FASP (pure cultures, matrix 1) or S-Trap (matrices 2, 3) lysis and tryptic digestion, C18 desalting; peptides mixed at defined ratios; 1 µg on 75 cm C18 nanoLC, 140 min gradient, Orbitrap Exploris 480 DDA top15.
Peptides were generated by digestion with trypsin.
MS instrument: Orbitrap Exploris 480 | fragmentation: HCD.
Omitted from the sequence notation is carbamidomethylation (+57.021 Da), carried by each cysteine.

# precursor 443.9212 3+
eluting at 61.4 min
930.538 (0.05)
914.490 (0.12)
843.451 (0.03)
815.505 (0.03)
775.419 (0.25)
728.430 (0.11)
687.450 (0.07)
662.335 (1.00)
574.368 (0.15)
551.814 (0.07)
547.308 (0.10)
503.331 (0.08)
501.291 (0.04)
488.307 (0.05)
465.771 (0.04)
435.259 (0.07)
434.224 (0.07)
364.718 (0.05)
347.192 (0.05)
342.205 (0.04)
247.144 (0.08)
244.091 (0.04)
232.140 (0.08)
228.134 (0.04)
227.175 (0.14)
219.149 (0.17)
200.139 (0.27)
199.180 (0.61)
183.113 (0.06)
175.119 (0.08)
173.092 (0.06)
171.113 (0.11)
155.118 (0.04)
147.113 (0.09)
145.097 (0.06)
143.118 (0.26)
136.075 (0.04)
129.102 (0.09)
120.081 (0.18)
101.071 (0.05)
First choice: NLTADQLASLKR
Conf.: high
Mods: none
Formula: C56H100N18O19
Precursor error: +0.4 ppm
Backbone bonds with an ion: 8 of 11
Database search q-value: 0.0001
Stretches of unproven order: N1-L2, S9-K11
Identified fragments: 101.071 is Imm-Q | 175.119 is y1 | 200.139 is a2 | 228.134 is b2 | 465.771 is y8²⁺ | 501.291 is y9²⁺ | 503.331 is y4 | 551.814 is y10²⁺ | 574.368 is y5 | 687.450 is y6 | 815.505 is y7 | 930.538 is y8
Likely also present: LIDLSAEK/2 at m/z 444.76, with 147.113 is y1 | 227.175 is b2 | 342.205 is b3 | 347.192 is y3 | 434.224 is y4 | 547.308 is y5 | 662.335 is y6 | 775.419 is y7